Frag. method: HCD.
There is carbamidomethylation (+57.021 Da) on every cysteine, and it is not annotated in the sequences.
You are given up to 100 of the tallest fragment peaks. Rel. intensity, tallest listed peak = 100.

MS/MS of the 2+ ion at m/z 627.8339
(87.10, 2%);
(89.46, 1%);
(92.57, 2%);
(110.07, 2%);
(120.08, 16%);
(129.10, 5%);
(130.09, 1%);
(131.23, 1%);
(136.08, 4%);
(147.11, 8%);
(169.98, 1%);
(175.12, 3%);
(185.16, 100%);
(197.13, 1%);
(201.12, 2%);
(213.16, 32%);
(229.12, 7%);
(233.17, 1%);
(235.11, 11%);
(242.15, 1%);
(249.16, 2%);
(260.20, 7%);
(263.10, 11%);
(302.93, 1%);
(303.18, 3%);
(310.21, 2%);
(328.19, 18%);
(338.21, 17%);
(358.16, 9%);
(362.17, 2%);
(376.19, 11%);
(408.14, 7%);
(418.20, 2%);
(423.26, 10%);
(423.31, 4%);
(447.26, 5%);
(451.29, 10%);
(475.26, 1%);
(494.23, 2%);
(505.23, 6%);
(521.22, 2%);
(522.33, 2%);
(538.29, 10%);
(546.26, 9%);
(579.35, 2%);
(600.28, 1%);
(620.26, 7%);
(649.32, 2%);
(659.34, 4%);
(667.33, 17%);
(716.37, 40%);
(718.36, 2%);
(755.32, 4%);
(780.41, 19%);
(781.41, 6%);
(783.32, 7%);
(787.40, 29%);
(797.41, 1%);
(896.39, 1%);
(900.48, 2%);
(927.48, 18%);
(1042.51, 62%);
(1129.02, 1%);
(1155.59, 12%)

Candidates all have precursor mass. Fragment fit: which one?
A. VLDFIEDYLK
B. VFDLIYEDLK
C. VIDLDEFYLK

The answer is VLDFIEDYLK, option A.

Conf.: high
Assignments: imm. F 120.08, y1-H2O 129.10, y1-NH3 130.09, imm. Y 136.08, y1 147.11, a2 185.16, internal LD-CO 201.12, b2 213.16, internal LD 229.12, internal DF-CO 235.11, y2 260.20, internal DF 263.10, b3 328.19, internal IED 358.16, internal LDF 376.19, internal EDY 408.14, y3 423.26, a4 447.26, b4 475.26, internal DFIE 505.23, internal IEDY 521.22, y4 538.29, y5-H2O 649.32, y5 667.33, y6 780.41, y7 927.48, y8 1042.51, y9 1155.59